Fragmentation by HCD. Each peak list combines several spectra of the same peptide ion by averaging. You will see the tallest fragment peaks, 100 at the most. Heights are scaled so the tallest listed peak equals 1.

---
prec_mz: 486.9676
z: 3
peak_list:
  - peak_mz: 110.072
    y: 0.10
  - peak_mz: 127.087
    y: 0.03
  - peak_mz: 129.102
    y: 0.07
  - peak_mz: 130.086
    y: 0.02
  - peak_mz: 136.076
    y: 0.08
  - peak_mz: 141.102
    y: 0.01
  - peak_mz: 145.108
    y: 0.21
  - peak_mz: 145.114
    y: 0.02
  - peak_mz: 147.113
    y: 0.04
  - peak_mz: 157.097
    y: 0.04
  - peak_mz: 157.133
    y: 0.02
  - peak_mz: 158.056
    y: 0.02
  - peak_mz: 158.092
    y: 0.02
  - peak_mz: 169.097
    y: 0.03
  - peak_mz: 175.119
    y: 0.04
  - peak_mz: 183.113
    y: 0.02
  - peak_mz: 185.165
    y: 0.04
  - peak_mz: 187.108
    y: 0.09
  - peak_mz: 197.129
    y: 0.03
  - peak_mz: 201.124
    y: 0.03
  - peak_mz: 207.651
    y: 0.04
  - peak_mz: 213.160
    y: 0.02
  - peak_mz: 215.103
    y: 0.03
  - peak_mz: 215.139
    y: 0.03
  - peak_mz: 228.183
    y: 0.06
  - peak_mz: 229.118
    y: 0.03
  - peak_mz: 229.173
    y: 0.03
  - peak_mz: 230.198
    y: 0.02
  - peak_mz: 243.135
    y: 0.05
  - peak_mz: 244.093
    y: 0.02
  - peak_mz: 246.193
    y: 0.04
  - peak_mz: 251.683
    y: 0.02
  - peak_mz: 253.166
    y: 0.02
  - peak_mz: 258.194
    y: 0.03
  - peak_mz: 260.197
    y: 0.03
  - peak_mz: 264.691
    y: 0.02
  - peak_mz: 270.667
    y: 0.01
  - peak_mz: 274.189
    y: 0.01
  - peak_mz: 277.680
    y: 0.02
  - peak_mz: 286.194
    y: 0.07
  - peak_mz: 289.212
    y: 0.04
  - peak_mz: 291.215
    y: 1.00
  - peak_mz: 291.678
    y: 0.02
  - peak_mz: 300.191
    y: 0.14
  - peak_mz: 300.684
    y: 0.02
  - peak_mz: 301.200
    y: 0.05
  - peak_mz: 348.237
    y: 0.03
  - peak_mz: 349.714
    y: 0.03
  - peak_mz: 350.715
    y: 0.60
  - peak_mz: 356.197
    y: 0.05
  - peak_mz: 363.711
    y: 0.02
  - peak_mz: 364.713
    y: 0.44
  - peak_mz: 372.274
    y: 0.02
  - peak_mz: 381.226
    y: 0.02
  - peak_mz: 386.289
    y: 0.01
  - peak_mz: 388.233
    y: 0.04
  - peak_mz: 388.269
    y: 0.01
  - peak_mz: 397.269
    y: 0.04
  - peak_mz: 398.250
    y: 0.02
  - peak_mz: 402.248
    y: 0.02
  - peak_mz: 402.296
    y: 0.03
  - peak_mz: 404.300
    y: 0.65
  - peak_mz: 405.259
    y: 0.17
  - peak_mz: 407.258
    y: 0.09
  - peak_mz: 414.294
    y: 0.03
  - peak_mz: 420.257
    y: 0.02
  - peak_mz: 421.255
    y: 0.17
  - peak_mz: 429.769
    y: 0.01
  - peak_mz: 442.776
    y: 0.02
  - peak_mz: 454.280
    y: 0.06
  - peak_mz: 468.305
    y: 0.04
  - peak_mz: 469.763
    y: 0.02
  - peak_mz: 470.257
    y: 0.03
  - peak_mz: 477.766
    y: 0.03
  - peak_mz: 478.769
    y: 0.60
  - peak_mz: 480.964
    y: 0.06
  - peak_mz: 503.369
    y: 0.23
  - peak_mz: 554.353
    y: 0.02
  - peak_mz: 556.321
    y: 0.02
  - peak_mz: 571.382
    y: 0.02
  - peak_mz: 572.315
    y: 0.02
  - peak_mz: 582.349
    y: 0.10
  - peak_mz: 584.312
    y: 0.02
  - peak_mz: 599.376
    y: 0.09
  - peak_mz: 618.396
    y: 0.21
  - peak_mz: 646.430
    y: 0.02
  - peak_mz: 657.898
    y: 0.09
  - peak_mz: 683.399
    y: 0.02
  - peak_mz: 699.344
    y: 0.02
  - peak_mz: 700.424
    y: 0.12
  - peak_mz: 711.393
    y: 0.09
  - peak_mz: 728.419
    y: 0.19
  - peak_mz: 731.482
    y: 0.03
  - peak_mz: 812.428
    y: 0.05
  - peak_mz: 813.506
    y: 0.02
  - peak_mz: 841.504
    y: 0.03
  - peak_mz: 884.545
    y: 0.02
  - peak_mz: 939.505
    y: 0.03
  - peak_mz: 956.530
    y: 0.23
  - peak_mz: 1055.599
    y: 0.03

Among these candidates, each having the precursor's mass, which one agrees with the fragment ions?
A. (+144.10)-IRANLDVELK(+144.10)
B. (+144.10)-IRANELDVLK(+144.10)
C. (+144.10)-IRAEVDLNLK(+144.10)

Option B: (+144.10)-IRANELDVLK(+144.10).

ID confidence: 99%
Assignments: 291.215 (y1), 404.300 (y2), 478.769 (b7^2+), 364.713 (b5^2+), 956.530 (b7), 503.369 (y3), 618.396 (y4), 145.108 (cleaved tag), 728.419 (b5), 421.255 (b6^2+), 300.191 (b4^2+), 700.424 (a5), 582.349 (b4-NH3), 711.393 (b5-NH3), 187.108 (int. DV-CO), 599.376 (b4), 480.964 (precursor-H2O^3+), 356.197 (b5-NH3^2+), 243.135 (int. EL), 468.305 (b3-NH3), 185.165 (int. VL-CO), 207.651 (b2^2+), 397.269 (b2-NH3), 939.505 (b7-NH3), 841.504 (b6), 215.139 (int. EL-CO), 470.257 (b7-NH3^2+), 215.103 (int. DV), 258.194 (b1), 229.118 (int. LD), 731.482 (y5), 1055.599 (b8), 414.294 (b2), 201.124 (int. LD-CO), 230.198 (a1), 469.763 (b7-H2O^2+), 291.678 (b4-NH3^2+), 813.506 (a6), 571.382 (a4), 213.160 (int. VL), 244.093 (int. NE), 274.189 (y1-NH3), 386.289 (y2-H2O)